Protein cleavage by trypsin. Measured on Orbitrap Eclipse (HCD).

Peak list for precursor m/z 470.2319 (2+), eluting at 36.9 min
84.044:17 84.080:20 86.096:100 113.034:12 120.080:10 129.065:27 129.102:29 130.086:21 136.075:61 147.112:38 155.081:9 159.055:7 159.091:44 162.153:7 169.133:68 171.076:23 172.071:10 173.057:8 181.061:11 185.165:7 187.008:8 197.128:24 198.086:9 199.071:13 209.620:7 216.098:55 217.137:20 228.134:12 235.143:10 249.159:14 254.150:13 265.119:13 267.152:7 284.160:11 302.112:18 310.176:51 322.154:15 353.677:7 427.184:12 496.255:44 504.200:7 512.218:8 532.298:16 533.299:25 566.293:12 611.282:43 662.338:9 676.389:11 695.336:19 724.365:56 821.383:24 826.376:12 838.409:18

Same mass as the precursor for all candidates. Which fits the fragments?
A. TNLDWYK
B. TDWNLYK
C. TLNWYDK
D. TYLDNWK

Candidate A: TNLDWYK. b and y ions matched to peaks: 7 for A, 3 for B, 3 for C and 3 for D.

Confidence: 99%
Interpreted peaks: y1 = 147.112 | y2 = 310.176 | y3 = 496.255 | y4 = 611.282 | y5 = 724.365 | y6 = 838.409 | b2 = 216.098 | y1-H2O = 129.102 | y1-NH3 = 130.086 | y5-H2O++ = 353.677 | y6-NH3 = 821.383 | b2-H2O = 198.086 | b2-NH3 = 199.071 | b4-NH3 = 427.184 | internal NL = 228.134 | internal DW = 302.112 | Imm-K-NH3 = 84.080 | Imm-L/I = 86.096 | Imm-Y = 136.075 | Imm-W = 159.091